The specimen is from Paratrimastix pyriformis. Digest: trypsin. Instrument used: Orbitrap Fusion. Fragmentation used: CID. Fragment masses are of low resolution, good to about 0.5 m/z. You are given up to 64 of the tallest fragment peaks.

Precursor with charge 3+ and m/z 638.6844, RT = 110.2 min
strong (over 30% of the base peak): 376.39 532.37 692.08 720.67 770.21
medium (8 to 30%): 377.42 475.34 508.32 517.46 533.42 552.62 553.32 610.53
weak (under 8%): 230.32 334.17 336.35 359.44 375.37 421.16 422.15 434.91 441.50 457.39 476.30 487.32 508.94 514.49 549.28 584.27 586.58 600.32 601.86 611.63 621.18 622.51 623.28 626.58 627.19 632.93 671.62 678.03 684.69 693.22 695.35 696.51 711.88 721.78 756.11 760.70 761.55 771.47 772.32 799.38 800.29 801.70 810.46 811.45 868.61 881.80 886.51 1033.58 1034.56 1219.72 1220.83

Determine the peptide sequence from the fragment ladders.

The neutral mass calculated from the precursor m/z 638.6844 and charge 3+ is 1913.031 Da.

y ladder (C-terminus first), start = water + proton (19.018):
y1 376.39: +357.37 = K(+229.16)
y2 475.34: +98.95 = V
y3 532.37: +57.03 = G
y4 695.35: +162.98 = Y
y5 810.46: +115.11 = D
Spacing between the final y ion and MH+: 1103.58 = an open gap

In the b series, reading runs from the N-terminus and begins at a proton (1.007):
b 600.32: +599.31 = an open gap
b 799.38: +199.06 = possibly A + Q (order not shown)
b 886.51: +87.13 = S
b 1033.58: +147.07 = F
b 1219.72: +186.14 = possibly W, or A + D, or E + G, or S + V (order not shown)

Across the two ladders, b 1033.58 to the complement of y 810.46: 71.01 = A

From these steps alone: [gap 599.31][gap 199.06]SFADYGVK(tmt).

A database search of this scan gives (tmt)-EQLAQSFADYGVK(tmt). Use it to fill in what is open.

599.31: (tmt)-EQL, 599.348 by calculation
199.06: AQ, 199.096 by calculation
Peptide mass: 1913.030 Da (calculated).

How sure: firm
What each peak is: 376.39 -> y1 | 377.42 -> y1 13C | 434.91 -> b6-H2O++ | 475.34 -> y2 | 476.30 -> y2 13C | 508.32 -> b7-H2O++ | 517.46 -> b7++ | 532.37 -> y3 | 533.42 -> y3 13C | 552.62 -> b8++ | 600.32 -> b3 | 610.53 -> b9++ | 622.51 -> y9++ | 632.93 -> precursor-H2O+++ | 692.08 -> b10++ | 695.35 -> y4 | 720.67 -> b11++ | 770.21 -> b12++ | 771.47 -> a5 | 799.38 -> b5 | 810.46 -> y5 | 811.45 -> y5 13C | 886.51 -> b6 | 1033.58 -> b7 | 1034.56 -> b7 13C | 1219.72 -> b9 | 1220.83 -> b9 13C